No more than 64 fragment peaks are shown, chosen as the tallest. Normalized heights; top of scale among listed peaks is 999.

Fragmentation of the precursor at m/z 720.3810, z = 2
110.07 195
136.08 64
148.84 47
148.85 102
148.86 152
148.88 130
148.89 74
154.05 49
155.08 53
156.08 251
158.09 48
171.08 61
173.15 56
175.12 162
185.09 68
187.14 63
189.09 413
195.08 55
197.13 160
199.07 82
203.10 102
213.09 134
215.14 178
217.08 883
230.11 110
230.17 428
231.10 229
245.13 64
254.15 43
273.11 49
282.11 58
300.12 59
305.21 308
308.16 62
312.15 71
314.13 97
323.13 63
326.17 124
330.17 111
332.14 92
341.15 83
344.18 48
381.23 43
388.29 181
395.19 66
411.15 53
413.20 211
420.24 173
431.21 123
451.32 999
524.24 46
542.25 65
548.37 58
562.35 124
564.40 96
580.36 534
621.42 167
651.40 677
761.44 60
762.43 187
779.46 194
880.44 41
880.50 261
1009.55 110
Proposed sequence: SELTETQAEK(tmtpro), 0.99
Mods: a TMTpro tag on K10
Calculated monoisotopic mass: 1438.7476 Da
Mass error: -0.1 ppm
Neutral mass: 1438.747 Da
Residues whose order the peaks leave open: S1-E2
Assigned peaks:
187.14,int(LT-28)
189.09,a2
197.13,int(LT-18)
199.07,b2-18
203.10,int(TE-28)
213.09,int(TE-18)
215.14,int(LT)
217.08,b2
230.11,int(TQ)
231.10,int(TE)
305.21,cleaved tag
312.15,b3-18
314.13,int(TET-18)
326.17,int(ELT-18)
330.17,b3
332.14,int(TET)
344.18,int(ELT)
413.20,b4-18
431.21,b4
451.32,y1
542.25,b5-18
562.35,y2-18
580.36,y2
651.40,y3
761.44,y4-18
762.43,y4-17
779.46,y4
880.50,y5
1009.55,y6

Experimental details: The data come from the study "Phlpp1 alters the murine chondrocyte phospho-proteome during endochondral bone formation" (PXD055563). Source organism: Mus musculus. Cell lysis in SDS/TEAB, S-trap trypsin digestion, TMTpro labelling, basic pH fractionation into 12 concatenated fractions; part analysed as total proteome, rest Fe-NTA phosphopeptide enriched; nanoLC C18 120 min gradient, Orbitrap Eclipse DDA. The sample: material: chondrocytes; extract: total protein (unenriched); fraction: 04. Peptides were produced with trypsin as the protease.